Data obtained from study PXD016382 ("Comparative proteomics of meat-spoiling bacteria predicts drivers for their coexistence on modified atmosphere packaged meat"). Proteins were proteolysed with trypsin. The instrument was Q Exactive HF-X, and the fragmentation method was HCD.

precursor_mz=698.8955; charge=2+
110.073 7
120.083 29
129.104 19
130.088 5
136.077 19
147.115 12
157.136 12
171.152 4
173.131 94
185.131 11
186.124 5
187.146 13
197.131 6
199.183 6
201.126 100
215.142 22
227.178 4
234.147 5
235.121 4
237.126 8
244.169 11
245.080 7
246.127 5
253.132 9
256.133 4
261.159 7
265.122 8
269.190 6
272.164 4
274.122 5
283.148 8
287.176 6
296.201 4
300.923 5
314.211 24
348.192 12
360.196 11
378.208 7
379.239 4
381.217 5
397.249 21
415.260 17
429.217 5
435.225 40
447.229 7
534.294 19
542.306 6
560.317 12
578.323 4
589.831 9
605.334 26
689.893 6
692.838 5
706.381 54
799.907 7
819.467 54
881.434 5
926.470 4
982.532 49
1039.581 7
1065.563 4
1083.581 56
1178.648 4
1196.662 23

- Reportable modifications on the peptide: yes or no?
  No modification to report.

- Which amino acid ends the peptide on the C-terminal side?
  Residue: lysine (K).

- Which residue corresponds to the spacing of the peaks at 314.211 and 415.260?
  The spacing of 101.049 matches threonine (T), whose residue mass is 101.048.

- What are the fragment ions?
  147.115,y1 +K
261.159,y2 +N
348.192,y3 +S
435.225,y4 +S
534.294,y5 +V
605.334,y6 +A
706.381,y7 +T
819.467,y8 +L
982.532,y9 +Y
1083.581,y10 +T
1196.662,y11 +L
201.126,b2 +SL
314.211,b3 +L
415.260,b4 +T
578.323,b5 +Y
129.104,y1-H2O
130.088,y1-NH3
1065.563,y10-H2O
1178.648,y11-H2O
589.831,y11-H2O++
296.201,b3-H2O
397.249,b4-H2O
560.317,b5-H2O
173.131,a2
689.893,precursor-H2O++
187.146,internal-LT-CO
197.131,internal-LT-H2O
199.183,internal-LL-CO
215.142,internal-LT
227.178,internal-LL
237.126,internal-TY-CO
265.122,internal-TY
272.164,internal-TAV
360.196,internal-LTY-H2O
378.208,internal-LTY
136.077,imm Y

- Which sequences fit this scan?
  SLLTYLTAVSSNK
Assignment confidence: almost certain
Competing matches: none close

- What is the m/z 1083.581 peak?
  The annotation at m/z 1083.581 is y10, which stands for the last 10 residues (TYLTAVSSNK), charge 1+.

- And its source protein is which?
  Insulinase family protein (KII88_03205, A0AB35FYN2, Leuconostoc gelidum), residues 43 to 55; it is shared, with other genes numbering 2.

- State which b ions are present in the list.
  b2, b3, b4 and b5.

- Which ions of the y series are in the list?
  y1, y2, y3, y4, y5, y6, y7, y8, y9, y10 and y11.